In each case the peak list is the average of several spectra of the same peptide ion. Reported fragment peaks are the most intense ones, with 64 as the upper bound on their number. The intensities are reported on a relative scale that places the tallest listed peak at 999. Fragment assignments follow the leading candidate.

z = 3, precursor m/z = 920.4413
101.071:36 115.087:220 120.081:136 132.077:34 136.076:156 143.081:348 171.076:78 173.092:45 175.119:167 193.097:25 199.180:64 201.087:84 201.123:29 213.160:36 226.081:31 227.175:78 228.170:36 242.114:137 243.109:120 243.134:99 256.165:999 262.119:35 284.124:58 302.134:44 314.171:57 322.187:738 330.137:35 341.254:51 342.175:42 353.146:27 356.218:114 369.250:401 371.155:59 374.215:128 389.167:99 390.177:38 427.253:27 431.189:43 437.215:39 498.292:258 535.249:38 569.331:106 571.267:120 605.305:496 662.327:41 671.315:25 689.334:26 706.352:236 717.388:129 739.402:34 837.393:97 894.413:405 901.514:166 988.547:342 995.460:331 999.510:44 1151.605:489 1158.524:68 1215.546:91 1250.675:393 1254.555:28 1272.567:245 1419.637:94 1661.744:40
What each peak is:
y1: 175.119
y2: 322.187
y3: 437.215
y5: 605.305
y6: 706.352
y7: 837.393
y8: 894.413
y9: 995.460
y10: 1158.524
y11: 1215.546
y12: 1272.567
y13: 1419.637
y15: 1661.744
b1: 143.081
b2: 256.165
b3: 369.250
b4: 498.292
b5: 569.331
b9: 999.510
y12-H2O: 1254.555
b7-H2O: 739.402
a1: 115.087
a2: 228.170
a3: 341.254
int AT: 173.092
int LI-CO: 199.180
int EA: 201.087
int LI: 227.175
int NQ: 243.109
int IE: 243.134
int FGG: 262.119
int PAD: 284.124
int EAT: 302.134
int IEA: 314.171
int SNQ: 330.137
int NQV: 342.175
int LIE: 356.218
int EATS: 389.167
int NQF: 390.177
int LIEA: 427.253
int TSNQ: 431.189
imm Q: 101.071
imm F: 120.081
imm Y: 136.076
Best hit: [Carbamyl]-VLIEATSNQVNQFGGYTGMTPADFR
ID confidence: high, 99%
Mods: carbamylation on the N-terminus; Molecular formula: C120H183N33O40S; Calculated monoisotopic mass: 2758.3021 Da; Explained intensity: 75%; Bond coverage: 19 of 24; Protein: D-tagatose-1,6-bisphosphate aldolase subunit GatZ (gatZ, P0C8J8); Residues: 41-65; Protein's organism: Escherichia coli

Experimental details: Sample source (organism): Escherichia coli. MS/MS fragmentation: HCD.